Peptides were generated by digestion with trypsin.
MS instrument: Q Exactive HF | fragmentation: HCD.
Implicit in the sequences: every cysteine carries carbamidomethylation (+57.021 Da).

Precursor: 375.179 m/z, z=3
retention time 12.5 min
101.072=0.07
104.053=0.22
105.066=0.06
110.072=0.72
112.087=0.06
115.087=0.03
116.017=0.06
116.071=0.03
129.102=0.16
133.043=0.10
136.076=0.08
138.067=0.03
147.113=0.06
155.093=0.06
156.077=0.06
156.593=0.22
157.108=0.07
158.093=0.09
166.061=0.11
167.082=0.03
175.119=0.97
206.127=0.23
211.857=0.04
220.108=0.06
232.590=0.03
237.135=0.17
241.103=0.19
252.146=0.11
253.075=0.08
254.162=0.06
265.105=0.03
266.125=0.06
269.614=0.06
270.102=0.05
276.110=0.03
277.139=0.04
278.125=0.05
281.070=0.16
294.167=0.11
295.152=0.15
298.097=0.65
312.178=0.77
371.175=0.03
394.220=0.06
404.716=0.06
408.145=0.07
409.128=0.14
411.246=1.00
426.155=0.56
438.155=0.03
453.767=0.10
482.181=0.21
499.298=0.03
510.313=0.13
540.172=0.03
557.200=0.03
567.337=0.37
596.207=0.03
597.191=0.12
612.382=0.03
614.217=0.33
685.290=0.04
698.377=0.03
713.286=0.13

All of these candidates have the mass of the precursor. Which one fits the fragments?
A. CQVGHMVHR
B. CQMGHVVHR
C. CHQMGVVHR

C, that is, CHQMGVVHR. The number of matched b and y ions is 6 for A, 8 for B and 13 for C.

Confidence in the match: almost certain
Peak assignments:
m/z 411.246: y3
m/z 175.119: y1
m/z 312.178: y2
m/z 110.072: immonium H
m/z 298.097: b2
m/z 426.155: b3
m/z 567.337: y5
m/z 614.217: b5
m/z 206.127: y3^2+
m/z 104.053: immonium M
m/z 156.593: y2^2+
m/z 237.135: int(VH)
m/z 295.152: y2-17
m/z 409.128: b3-17
m/z 510.313: y4
m/z 713.286: b6
m/z 597.191: b5-17
m/z 294.167: y2-18
m/z 133.043: a1
m/z 158.093: y1-17
m/z 408.145: b3-18
m/z 101.072: immonium Q
m/z 157.108: y1-18
m/z 112.087: immonium R-17
m/z 394.220: y3-17
m/z 266.125: int(HQ)
m/z 270.102: a2
m/z 685.290: a6
m/z 557.200: b4
m/z 698.377: y6
m/z 540.172: b4-17
m/z 596.207: b5-18